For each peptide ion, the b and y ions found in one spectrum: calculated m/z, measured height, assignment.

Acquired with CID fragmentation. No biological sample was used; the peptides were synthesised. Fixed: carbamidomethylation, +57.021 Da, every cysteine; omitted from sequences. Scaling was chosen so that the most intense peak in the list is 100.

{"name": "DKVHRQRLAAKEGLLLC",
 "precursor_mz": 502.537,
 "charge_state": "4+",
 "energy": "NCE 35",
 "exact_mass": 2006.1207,
 "ions": [[172.10,1,"b3++"],[179.05,100,"y1"],[244.13,3,"b2"],[255.48,1,"b6+++"],[292.13,47,"y2"],[307.51,1,"b7+++"],[318.68,1,"b5++"],[343.20,3,"b3"],[345.21,1,"b8+++"],[382.71,1,"b6++"],[392.56,2,"b10+++"],[405.22,6,"y3"],[415.24,2,"y11+++"],[435.26,7,"b11+++"],[460.76,6,"b7++"],[478.28,12,"b12+++"],[480.26,19,"b4"],[487.77,8,"y9++"],[509.96,3,"y13+++"],[517.30,4,"b8++"],[518.30,2,"y4"],[534.98,37,"b14+++"],[552.82,10,"b9++"],[555.65,9,"y14+++"],[575.32,3,"y5"],[631.37,5,"y16+++"],[636.36,2,"b5"],[652.39,44,"b11++"],[686.39,2,"y12++"],[704.36,2,"y6"],[716.91,49,"b12++"],[745.42,8,"b13++"],[764.42,4,"b6"],[764.44,4,"y13++"],[801.96,33,"b14++"],[832.46,1,"y7"],[832.97,1,"y14++"],[858.51,23,"b15++"],[882.51,2,"y15++"],[903.50,1,"y8"],[915.05,1,"b16++"],[920.52,1,"b7"],[946.55,1,"y16++"],[1175.68,1,"b10"]]}

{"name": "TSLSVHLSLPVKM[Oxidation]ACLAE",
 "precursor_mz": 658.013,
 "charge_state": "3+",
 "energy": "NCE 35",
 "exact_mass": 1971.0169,
 "ions": [[189.09,1,"b2"],[219.10,8,"y2"],[302.17,1,"b3"],[313.17,1,"b6++"],[332.18,2,"y3"],[389.20,1,"b4"],[413.23,1,"b8++"],[419.69,1,"y7++"],[469.77,8,"b9++"],[488.27,1,"b5"],[492.21,7,"y4"],[517.75,32,"y9++"],[518.30,32,"b10++"],[563.25,1,"y5"],[567.83,8,"b11++"],[574.30,2,"y10++"],[625.33,2,"b6"],[631.88,1,"b12++"],[674.35,1,"y12++"],[710.28,1,"y6"],[738.41,1,"b7"],[740.91,12,"b14++"],[792.42,1,"y14++"],[820.93,32,"b15++"],[825.45,3,"b8"],[835.93,2,"y15++"],[838.38,3,"y7"],[877.47,100,"b16++"],[935.99,1,"y17++"],[937.45,2,"y8"],[938.53,19,"b9"],[1034.50,6,"y9"],[1035.58,4,"b10"],[1134.65,2,"b11"],[1147.58,1,"y10"],[1234.62,1,"y11"],[1262.75,1,"b12"]]}

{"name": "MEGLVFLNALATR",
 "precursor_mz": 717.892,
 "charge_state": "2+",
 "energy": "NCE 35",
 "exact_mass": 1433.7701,
 "ions": [[261.09,7,"b2"],[276.17,5,"y2"],[318.11,14,"b3"],[347.20,17,"y3"],[431.20,15,"b4"],[453.26,1,"y8++"],[460.29,11,"y4"],[530.26,23,"b5"],[531.32,14,"y5"],[559.34,1,"y10++"],[645.37,34,"y6"],[652.37,5,"y12++"],[677.33,13,"b6"],[758.45,33,"y7"],[790.42,14,"b7"],[904.46,4,"b8"],[905.52,100,"y8"],[975.50,5,"b9"],[1004.59,57,"y9"],[1088.58,15,"b10"],[1117.67,2,"y10"],[1159.62,6,"b11"],[1174.69,14,"y11"],[1260.67,2,"b12"],[1303.74,1,"y12"]]}

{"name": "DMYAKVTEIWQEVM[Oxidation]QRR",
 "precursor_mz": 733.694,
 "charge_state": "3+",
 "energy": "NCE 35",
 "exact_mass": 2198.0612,
 "ions": [[230.14,1,"y3++"],[247.07,4,"b2"],[305.14,1,"b5++"],[331.22,1,"y2"],[353.19,1,"y5++"],[405.20,1,"b7++"],[410.14,8,"b3"],[417.72,1,"y6++"],[459.28,1,"y3"],[481.18,4,"b4"],[526.26,1,"b9++"],[574.79,2,"y8++"],[606.31,1,"y4"],[609.27,2,"b5"],[619.30,1,"b10++"],[631.33,7,"y9++"],[683.33,2,"b11++"],[695.85,41,"y10++"],[705.38,3,"y5"],[708.34,6,"b6"],[746.37,16,"y11++"],[795.91,45,"y12++"],[797.38,4,"b13++"],[809.39,1,"b7"],[834.43,1,"y6"],[859.95,37,"y13++"],[870.90,100,"b14++"],[895.47,38,"y14++"],[934.93,1,"b15++"],[938.43,2,"b8"],[962.48,1,"y7"],[977.00,26,"y15++"],[1012.98,2,"b16++"],[1042.52,1,"y16++"],[1051.51,1,"b9"],[1148.56,1,"y8"],[1237.59,1,"b10"],[1261.65,1,"y9"],[1365.65,1,"b11"],[1494.69,1,"b12"]]}

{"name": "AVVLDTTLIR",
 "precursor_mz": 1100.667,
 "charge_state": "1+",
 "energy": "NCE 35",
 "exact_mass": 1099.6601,
 "ions": [[383.27,1,"b4"],[401.29,2,"y3"],[498.29,3,"b5"],[502.33,4,"y4"],[599.34,2,"b6"],[603.38,100,"y5"],[700.39,4,"b7"],[718.41,5,"y6"],[813.47,4,"b8"],[831.49,2,"y7"],[926.56,2,"b9"],[930.56,2,"y8"],[1029.63,1,"y9"]]}

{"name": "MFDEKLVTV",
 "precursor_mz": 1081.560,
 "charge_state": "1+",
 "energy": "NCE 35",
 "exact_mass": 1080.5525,
 "ions": [[318.20,1,"y3"],[394.14,2,"b3"],[431.29,1,"y4"],[523.19,8,"b4"],[559.38,2,"y5"],[651.28,11,"b5"],[688.42,4,"y6"],[764.36,34,"b6"],[803.45,2,"y7"],[863.43,100,"b7"],[950.52,1,"y8"],[964.48,37,"b8"]]}

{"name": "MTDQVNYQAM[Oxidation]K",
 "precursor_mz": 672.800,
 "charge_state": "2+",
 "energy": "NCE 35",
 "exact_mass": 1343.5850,
 "ions": [[233.10,6,"b2"],[294.15,9,"y2"],[348.12,5,"b3"],[365.19,24,"y3"],[385.68,1,"y6++"],[476.18,19,"b4"],[493.24,27,"y4"],[499.24,4,"y8++"],[556.76,29,"y9++"],[575.25,29,"b5"],[607.28,13,"y10++"],[656.31,30,"y5"],[689.29,7,"b6"],[770.35,100,"y6"],[852.36,14,"b7"],[869.42,40,"y7"],[980.41,15,"b8"],[997.48,13,"y8"],[1051.45,6,"b9"],[1112.50,23,"y9"],[1198.49,11,"b10"],[1213.55,3,"y10"]]}

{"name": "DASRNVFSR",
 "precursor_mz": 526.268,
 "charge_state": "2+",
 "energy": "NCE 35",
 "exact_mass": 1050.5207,
 "ions": [[175.12,2,"y1"],[187.07,1,"b2"],[262.15,2,"y2"],[274.10,1,"b3"],[322.16,1,"b6++"],[389.72,1,"y6++"],[409.22,5,"y3"],[430.20,2,"b4"],[433.24,3,"y7++"],[439.21,1,"b8++"],[468.75,100,"y8++"],[508.29,5,"y4"],[544.25,1,"b5"],[622.33,6,"y5"],[643.32,3,"b6"],[778.43,1,"y6"],[790.38,5,"b7"],[865.46,1,"y7"],[877.42,3,"b8"]]}

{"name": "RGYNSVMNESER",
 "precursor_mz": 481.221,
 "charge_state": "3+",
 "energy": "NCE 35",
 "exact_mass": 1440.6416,
 "ions": [[152.58,1,"y2++"],[175.12,3,"y1"],[189.10,1,"b3++"],[196.10,1,"y3++"],[214.13,1,"b2"],[246.12,3,"b4++"],[260.62,1,"y4++"],[289.64,13,"b5++"],[304.16,5,"y2"],[317.64,12,"y5++"],[339.17,71,"b6++"],[377.19,1,"b3"],[383.16,43,"y6++"],[391.19,31,"y3"],[404.69,37,"b7++"],[432.70,7,"y7++"],[461.71,11,"b8++"],[476.21,4,"y8++"],[491.24,4,"b4"],[520.24,16,"y4"],[526.23,23,"b9++"],[533.24,2,"y9++"],[569.75,4,"b10++"],[578.27,46,"b5"],[614.77,1,"y10++"],[634.27,57,"b11++"],[634.28,57,"y5"],[643.28,1,"y11++"],[677.34,67,"b6"],[765.32,100,"y6"],[808.38,10,"b7"],[864.39,2,"y7"],[922.42,1,"b8"],[1051.46,1,"b9"],[1065.46,1,"y9"]]}

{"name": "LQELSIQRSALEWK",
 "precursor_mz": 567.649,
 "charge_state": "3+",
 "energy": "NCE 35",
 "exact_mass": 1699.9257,
 "ions": [[167.10,1,"y2++"],[242.15,9,"b2"],[288.16,1,"y4++"],[333.19,6,"y2"],[367.20,1,"y6++"],[371.19,3,"b3"],[445.25,1,"y7++"],[462.23,1,"y3"],[484.28,3,"b4"],[509.28,1,"y8++"],[528.30,1,"b9++"],[565.82,1,"y9++"],[571.31,1,"b5"],[575.32,1,"y4"],[609.34,9,"y10++"],[620.36,1,"b11++"],[646.36,1,"y5"],[665.88,16,"y11++"],[684.88,4,"b12++"],[730.40,100,"y12++"],[733.39,1,"y6"],[794.43,11,"y13++"],[812.45,1,"b7"],[889.49,1,"y7"],[1017.55,1,"y8"],[1126.62,1,"b10"],[1239.71,1,"b11"],[1368.75,1,"b12"]]}

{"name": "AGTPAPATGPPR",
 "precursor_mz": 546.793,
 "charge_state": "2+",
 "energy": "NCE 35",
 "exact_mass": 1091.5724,
 "ions": [[175.12,1,"y1"],[230.11,3,"b3"],[272.17,1,"y2"],[299.67,1,"y6++"],[327.17,1,"b4"],[348.20,3,"y7++"],[369.22,3,"y3"],[383.71,1,"y8++"],[398.20,9,"b5"],[426.25,4,"y4"],[432.24,100,"y9++"],[482.76,12,"y10++"],[511.27,1,"y11++"],[527.29,1,"y5"],[566.29,1,"b7"],[598.33,1,"y6"],[667.34,2,"b8"],[695.38,24,"y7"],[724.36,1,"b9"],[766.42,6,"y8"],[821.42,1,"b10"],[863.47,12,"y9"],[918.47,1,"b11"],[964.52,1,"y10"]]}

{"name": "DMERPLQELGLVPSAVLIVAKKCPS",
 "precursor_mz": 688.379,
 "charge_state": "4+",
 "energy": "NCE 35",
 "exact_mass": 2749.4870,
 "ions": [[203.10,1,"y2"],[207.11,1,"y5+++"],[230.79,1,"y6+++"],[246.12,1,"y4++"],[247.07,1,"b2"],[263.81,1,"y7+++"],[301.51,1,"y8+++"],[310.17,1,"y5++"],[315.14,1,"b5++"],[339.20,1,"y9+++"],[363.13,3,"y3"],[372.23,1,"y10+++"],[376.12,1,"b3"],[395.22,1,"y7++"],[435.71,4,"b7++"],[457.27,5,"y13+++"],[490.29,2,"y14+++"],[491.23,4,"y4"],[500.23,13,"b8++"],[508.30,1,"y9++"],[532.22,3,"b4"],[556.77,47,"b9++"],[557.84,9,"y10++"],[584.69,6,"y17+++"],[585.28,27,"b10++"],[593.35,3,"y11++"],[619.32,4,"y5"],[629.27,3,"b5"],[641.83,24,"b11++"],[670.39,25,"y19+++"],[690.36,1,"y6"],[691.36,1,"b12++"],[708.08,1,"y20+++"],[734.93,16,"y14++"],[739.89,1,"b13++"],[740.43,3,"y21+++"],[742.36,2,"b6"],[783.40,1,"b14++"],[789.43,6,"y7"],[791.47,23,"y15++"],[792.47,9,"y22+++"],[818.92,1,"b15++"],[819.98,100,"y16++"],[835.48,13,"y23+++"],[868.46,2,"b16++"],[870.41,3,"b7"],[876.53,9,"y17++"],[882.49,4,"b24+++"],[902.51,4,"y8"],[925.00,1,"b17++"],[941.05,7,"y18++"],[981.54,1,"b18++"],[999.46,7,"b8"],[1015.60,3,"y9"],[1061.62,1,"y20++"],[1066.59,1,"b20++"],[1112.54,1,"b9"],[1114.67,1,"y10"],[1130.64,1,"b21++"],[1169.56,3,"b10"],[1185.70,1,"y11"],[1194.69,1,"b22++"],[1252.72,1,"y23++"],[1272.73,1,"y12"],[1274.70,1,"b23++"],[1282.65,1,"b11"],[1381.71,1,"b12"]]}